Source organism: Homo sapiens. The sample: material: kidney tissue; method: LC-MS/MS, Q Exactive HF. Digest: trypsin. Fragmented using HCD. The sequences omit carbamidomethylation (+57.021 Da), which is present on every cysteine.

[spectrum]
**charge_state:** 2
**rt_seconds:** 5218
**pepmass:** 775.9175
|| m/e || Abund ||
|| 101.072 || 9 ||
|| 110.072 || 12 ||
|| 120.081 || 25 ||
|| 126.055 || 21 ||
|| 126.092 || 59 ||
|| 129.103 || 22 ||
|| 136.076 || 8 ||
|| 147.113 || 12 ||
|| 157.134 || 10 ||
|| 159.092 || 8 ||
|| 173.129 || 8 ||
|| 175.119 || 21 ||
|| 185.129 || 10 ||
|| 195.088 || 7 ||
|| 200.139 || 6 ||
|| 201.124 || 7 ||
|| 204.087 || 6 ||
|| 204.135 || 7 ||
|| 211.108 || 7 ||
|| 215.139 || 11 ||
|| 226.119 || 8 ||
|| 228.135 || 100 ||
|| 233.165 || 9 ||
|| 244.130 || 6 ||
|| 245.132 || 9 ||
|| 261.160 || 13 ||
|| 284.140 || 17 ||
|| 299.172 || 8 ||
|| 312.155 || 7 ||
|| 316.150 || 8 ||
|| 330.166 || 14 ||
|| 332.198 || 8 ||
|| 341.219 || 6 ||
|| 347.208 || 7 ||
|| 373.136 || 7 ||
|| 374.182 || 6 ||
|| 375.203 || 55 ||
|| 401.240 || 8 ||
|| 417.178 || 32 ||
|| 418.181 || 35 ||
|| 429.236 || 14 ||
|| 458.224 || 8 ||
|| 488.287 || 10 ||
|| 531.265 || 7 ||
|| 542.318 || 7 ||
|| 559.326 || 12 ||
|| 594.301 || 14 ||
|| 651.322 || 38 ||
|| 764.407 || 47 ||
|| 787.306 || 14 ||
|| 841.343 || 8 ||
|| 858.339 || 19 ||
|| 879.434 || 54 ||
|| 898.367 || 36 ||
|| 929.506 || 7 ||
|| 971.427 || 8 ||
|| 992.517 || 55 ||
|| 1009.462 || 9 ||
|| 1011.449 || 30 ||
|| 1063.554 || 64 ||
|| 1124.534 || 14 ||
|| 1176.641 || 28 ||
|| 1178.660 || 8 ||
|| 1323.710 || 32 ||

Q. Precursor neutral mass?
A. The expression (m/z − 1.00728) × 2 evaluates to 1549.820 Da.

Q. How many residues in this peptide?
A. It contains 14 residues.

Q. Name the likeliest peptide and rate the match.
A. [+42.0106]-GKFLALDLGGTNFR (99%)

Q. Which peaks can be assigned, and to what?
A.
175.119 y1+
594.301 y5+
651.322 y6+
764.407 y7+
879.434 y8+
992.517 y9+
1063.554 y10+
1176.641 y11+
1323.710 y12+
228.135 b2+
375.203 b3+
488.287 b4+
559.326 b5+
211.108 b2-NH3+
200.139 a2+
347.208 a3+
157.134 internal LA-CO
185.129 internal LA
233.165 internal FL-CO
261.160 internal FL
332.198 internal FLA
120.081 F immonium

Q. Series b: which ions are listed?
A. b2, b3, b4 and b5.

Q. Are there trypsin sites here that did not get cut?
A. Total missed: 1 (after K2).

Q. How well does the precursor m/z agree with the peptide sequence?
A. The calculated m/z equals 775.9199; accordingly, the error equals -3.1 ppm.